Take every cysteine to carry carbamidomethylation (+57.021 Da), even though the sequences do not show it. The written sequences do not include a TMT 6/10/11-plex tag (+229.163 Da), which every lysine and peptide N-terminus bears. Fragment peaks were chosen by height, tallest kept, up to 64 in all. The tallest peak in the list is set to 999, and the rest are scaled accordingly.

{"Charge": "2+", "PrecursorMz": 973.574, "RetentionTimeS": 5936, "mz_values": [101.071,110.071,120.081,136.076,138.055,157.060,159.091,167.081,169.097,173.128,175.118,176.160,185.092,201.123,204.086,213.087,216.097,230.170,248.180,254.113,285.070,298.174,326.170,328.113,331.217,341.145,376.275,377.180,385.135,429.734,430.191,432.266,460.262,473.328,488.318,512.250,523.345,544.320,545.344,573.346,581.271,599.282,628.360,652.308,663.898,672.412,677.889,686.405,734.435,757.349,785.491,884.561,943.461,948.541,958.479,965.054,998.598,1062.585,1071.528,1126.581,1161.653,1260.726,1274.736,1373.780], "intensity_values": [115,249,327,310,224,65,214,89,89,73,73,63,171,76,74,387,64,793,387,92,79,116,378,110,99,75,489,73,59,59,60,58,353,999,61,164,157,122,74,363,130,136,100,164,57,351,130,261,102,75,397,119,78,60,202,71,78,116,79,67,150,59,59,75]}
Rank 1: TELVLVNYVYFK, almost certain
Calculated monoisotopic mass: 1945.1330 Da | Explained intensity: 44% | Bond coverage: 11 of 11 | Precursor neutral mass: 1945.133 Da | Order not fixed by the main ion series: none
Assignments: 120.081 -> immonium F, 136.076 -> immonium Y, 230.170 -> tag ion, 331.217 -> b1, 376.275 -> y1, 377.180 -> int. VNY, 432.266 -> a2, 460.262 -> b2, 523.345 -> y2, 545.344 -> a3, 573.346 -> b3, 672.412 -> b4, 686.405 -> y3, 785.491 -> b5, 884.561 -> b6, 948.541 -> y5, 965.054 -> precursor-NH3(2+), 998.598 -> b7, 1062.585 -> y6, 1161.653 -> b8, 1260.726 -> b9, 1274.736 -> y8, 1373.780 -> y9

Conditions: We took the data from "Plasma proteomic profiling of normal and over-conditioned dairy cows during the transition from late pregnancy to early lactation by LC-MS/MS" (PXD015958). The origin of the sample is Bos taurus. The study asks how the plasma proteome of dairy cows changes during the transition from late pregnancy to early lactation, and whether it differs between over-conditioned (high body condition score) and normal cows. Plasma from 5 cows per group at days -49, +7 and +21 relative to calving was measured by TMT 10plex quantitative proteomics, with a pooled internal standard in each plex. Recorded for this sample: strain: Holstein; material: blood plasma. The peptides come from proteins digested with trypsin. Spectra were acquired on Q Exactive Plus.